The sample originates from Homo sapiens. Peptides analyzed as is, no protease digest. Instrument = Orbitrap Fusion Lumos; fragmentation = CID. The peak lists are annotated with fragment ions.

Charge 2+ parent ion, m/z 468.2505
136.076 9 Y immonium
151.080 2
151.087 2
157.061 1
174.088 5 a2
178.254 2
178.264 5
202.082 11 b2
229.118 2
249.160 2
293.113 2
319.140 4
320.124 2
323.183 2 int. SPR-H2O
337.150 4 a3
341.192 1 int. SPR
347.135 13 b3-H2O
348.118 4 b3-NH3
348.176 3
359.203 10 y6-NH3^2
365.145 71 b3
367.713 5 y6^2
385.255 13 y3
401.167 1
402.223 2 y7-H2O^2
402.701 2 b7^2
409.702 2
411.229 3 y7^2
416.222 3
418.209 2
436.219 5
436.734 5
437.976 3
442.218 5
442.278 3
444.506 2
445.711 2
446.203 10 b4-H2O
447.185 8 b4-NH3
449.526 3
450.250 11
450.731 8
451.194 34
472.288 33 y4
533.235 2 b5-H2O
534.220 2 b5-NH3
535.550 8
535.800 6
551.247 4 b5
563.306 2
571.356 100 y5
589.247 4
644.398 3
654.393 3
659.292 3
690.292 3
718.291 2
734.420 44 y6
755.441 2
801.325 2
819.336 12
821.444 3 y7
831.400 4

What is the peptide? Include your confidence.
NSYVSPRI
How sure: 0.99
Alternative assignments: nothing close